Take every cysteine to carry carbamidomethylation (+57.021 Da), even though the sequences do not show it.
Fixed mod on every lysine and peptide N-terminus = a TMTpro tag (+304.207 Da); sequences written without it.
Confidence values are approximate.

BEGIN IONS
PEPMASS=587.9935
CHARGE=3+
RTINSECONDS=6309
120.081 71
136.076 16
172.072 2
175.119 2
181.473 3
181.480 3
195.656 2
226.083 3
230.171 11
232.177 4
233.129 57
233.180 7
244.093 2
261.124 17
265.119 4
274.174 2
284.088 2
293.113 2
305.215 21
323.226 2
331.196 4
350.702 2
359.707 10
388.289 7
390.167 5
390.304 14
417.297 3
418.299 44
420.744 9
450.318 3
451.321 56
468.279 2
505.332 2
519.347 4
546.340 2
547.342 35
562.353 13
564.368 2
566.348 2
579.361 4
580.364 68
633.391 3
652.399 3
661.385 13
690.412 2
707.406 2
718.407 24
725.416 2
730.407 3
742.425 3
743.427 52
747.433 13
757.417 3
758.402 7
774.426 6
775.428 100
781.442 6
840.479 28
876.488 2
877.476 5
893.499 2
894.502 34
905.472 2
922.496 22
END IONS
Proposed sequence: LENGGFPYEK
How sure: firm, 99%
Alternatives: -
Monoisotopic mass: 1760.9594 Da
Mass error: -0.4 ppm
Share of listed intensity explained: 87%
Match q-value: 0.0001
Observed mass: 1760.959 Da
Interpreted peaks: [(451.321, "y(1)"), (580.364, "y(2)"), (743.427, "y(3)"), (840.479, "y(4)"), (420.744, "y(4)++"), (418.299, "b(1)"), (547.342, "b(2)"), (661.385, "b(3)"), (718.407, "b(4)"), (775.428, "b(5)"), (922.496, "b(6)"), (562.353, "y(2)-H2O"), (725.416, "y(3)-H2O"), (757.417, "b(5)-H2O"), (758.402, "b(5)-NH3"), (905.472, "b(6)-NH3"), (390.304, "a(1)"), (519.347, "a(2)"), (633.391, "a(3)"), (690.412, "a(4)"), (747.433, "a(5)"), (894.502, "a(6)"), (172.072, "int(NG)"), (226.083, "int(EN-H2O)"), (233.129, "int(PY-CO)"), (244.093, "int(EN)"), (261.124, "int(PY)"), (265.119, "int(YE-CO)"), (293.113, "int(YE)"), (390.167, "int(PYE)"), (120.081, "immonium F"), (136.076, "immonium Y"), (305.215, "cleaved tag")]

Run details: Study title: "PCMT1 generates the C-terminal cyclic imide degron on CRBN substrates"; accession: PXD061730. Species listed for the study: Homo sapiens and Mus musculus. Recorded for this sample: run type: fraction series; material: hippocampus; tmt channels: wild type and Crbn knockout mice (4 each); fraction: 7. Digested with trypsin. Spectra were acquired by HCD fragmentation; the instrument was Orbitrap Eclipse.